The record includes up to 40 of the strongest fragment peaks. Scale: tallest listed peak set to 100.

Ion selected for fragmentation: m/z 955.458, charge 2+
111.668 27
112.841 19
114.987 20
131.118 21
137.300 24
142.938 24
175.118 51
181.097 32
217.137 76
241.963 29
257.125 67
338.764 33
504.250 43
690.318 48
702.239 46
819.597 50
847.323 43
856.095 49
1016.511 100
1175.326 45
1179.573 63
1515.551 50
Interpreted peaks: 175.12 (y1); 217.14 (a2); 504.25 (y5); 690.32 (y7); 1016.51 (y10); 1179.57 (y11)
Best hit: MIQQETYLNVADNSGAR
ID confidence: 90%
Other candidates: none
Share of listed intensity explained: 40%; Bond coverage: 5 of 16; Taxon: Synechococcus elongatus

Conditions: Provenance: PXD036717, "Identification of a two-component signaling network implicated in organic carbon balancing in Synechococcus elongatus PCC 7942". Organism of origin: Synechococcus elongatus PCC 7942 = FACHB-805. Sample conditions: strain: PCC 7942; material: cells; genotype: sucrose export strain (CscB-SPS); extract: streptavidin-enriched biotinylated proteins; comparison: NblS-APEX2 bait versus parent strain without fusion. For digestion, trypsin was used. Acquisition was done on Q Exactive. Fragments with a clear isotope pattern were recalculated as singly charged ions.